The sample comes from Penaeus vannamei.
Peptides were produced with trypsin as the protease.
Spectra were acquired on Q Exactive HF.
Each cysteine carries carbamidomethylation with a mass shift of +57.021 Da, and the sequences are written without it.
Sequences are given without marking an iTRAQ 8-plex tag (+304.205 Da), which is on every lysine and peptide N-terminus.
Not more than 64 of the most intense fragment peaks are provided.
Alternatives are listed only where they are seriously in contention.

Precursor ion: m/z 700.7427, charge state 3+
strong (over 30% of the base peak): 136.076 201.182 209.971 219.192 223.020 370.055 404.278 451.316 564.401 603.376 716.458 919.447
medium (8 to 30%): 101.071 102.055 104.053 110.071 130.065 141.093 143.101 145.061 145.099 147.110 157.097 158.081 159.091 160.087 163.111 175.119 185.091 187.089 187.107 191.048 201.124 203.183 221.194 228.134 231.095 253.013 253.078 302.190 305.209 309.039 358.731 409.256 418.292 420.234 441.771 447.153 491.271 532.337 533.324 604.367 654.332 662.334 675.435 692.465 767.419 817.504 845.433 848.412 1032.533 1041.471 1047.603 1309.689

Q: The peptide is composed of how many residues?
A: It has 13 residues.

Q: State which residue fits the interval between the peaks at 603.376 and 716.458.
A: Subtraction gives 113.082, which matches the residue mass of leucine or isoleucine (L/I) (113.084).

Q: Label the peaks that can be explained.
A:
y1 +K	451.316
y2 +I	564.401
y3 +Q	692.465
b1 +V	404.278
b2 +Q	532.337
b3 +A	603.376
b4 +I	716.458
b5 +T	817.504
b7 +TE	1047.603
b9 +FD	1309.689
y3-17	675.435
immonium Q	101.071
immonium E	102.055
whole tag	305.209

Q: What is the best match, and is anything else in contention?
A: VQAITTEFDVQIK - 99%

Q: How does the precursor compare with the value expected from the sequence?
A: Since the calculated m/z is 700.7435, the error works out to -1.2 ppm.

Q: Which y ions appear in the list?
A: y1, y2 and y3.

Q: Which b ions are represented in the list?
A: b1, b2, b3, b4, b5, b7 and b9.